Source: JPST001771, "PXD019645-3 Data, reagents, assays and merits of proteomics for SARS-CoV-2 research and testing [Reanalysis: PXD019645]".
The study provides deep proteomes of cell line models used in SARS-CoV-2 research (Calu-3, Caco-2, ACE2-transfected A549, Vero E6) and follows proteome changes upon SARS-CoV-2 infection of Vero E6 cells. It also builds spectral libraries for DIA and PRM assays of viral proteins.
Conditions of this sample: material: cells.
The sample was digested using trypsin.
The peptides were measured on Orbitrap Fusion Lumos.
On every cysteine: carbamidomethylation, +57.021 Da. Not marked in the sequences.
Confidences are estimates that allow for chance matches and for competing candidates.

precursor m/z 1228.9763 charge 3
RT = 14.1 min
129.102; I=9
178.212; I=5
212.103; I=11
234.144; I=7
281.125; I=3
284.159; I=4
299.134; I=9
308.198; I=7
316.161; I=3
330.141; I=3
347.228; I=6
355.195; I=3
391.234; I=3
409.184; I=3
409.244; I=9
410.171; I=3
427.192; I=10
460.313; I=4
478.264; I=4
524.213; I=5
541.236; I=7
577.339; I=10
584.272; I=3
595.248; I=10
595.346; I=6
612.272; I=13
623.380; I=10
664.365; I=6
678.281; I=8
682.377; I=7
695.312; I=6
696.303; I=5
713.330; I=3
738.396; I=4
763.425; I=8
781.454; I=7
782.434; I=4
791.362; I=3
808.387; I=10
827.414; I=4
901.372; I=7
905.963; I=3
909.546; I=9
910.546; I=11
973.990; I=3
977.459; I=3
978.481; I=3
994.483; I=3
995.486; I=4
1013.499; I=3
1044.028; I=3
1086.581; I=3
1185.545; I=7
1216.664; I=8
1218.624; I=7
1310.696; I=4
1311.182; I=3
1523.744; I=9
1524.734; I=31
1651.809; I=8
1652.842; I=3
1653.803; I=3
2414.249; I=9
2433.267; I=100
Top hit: AAVPNSQNATISVPPLTSVSVKPQLGCTEDYLLSK (highly likely, 90%)
Chemical formula: C161H266N42O54S; Monoisotopic mass: 3683.9080 Da; Precursor error: -0.3 ppm; Matched intensity: 15%; Bonds covered: 8 of 34; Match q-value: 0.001; Neutral mass: 3683.907 Da; Order not fixed by the main ion series: A1-V21, P23-L25, G26-E29, S34-K35
Peak identities:
129.102 y1-H2O
234.144 y2
347.228 y3
460.313 y4
584.272 y10-H2O++
623.380 y5
738.396 y6
1185.545 y10
1523.744 y13
1651.809 y14
2414.249 y22-H2O